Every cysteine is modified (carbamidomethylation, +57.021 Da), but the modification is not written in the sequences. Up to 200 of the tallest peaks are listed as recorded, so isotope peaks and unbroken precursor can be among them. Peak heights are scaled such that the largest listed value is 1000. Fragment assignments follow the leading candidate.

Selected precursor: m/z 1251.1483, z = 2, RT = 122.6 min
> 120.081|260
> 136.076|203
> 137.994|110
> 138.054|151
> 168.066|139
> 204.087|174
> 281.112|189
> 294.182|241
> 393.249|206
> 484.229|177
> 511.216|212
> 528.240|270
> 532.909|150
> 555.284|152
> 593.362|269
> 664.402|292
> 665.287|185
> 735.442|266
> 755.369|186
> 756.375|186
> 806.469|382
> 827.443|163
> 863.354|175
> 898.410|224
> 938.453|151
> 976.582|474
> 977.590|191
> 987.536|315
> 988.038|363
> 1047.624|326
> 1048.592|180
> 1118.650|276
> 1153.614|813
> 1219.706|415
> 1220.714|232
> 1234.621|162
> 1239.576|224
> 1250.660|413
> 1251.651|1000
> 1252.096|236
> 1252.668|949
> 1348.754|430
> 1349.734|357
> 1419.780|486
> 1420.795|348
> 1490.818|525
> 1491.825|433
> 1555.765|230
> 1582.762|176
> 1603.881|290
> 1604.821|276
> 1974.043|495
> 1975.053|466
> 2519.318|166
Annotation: none
Proposed peptide: none found
Precursor neutral mass: 2500.282 Da

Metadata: Peptides were produced with trypsin as the protease. These spectra were measured on Q Exactive HF.